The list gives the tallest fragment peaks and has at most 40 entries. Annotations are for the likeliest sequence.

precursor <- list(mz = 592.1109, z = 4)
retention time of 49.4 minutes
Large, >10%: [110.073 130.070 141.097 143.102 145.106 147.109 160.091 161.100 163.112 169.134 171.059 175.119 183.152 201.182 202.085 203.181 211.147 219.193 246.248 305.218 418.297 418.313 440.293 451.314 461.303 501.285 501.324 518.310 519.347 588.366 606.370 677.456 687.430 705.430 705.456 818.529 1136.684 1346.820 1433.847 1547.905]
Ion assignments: y1 = 175.119, b1 = 418.297, y4-NH3 = 501.285, b2-H2O = 501.324, y4 = 518.310, b2 = 519.347, b3-H2O = 588.366, b3 = 606.370, b4-H2O = 687.430, b4 = 705.456, b5 = 818.529, y6 = 1136.684, y8 = 1346.820, y9 = 1433.847, y10 = 1547.905
Candidate sequences:
* [iTRAQ8plex]-LTSVLNSPLWK[iTRAQ8plex]PVFR (0.99)
Formula: C98[13C]14H181N27[15N]2O26; Calculated mass: 2364.4143 Da; Intensity explained: 50%; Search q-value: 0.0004; Precursor neutral mass: 2364.414 Da; Residues the ladder does not order: P8-L9, W10-K11, P12-F14

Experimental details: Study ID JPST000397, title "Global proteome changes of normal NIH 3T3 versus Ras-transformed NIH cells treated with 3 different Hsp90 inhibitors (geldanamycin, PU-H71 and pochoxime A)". This sample is of Mus musculus origin. Conditions of this sample: material: cultured fibroblast cells; time: 24 h treatment; medium: DMEM with 10% fetal bovine serum; mixed in run: normal NIH-3T3 and Ras-transformed NIH-3T3 cells treated with vehicle (DMSO), geldanamycin, PU-H71 or pochoxime A. Digested with trypsin. The data come from TripleTOF 5600.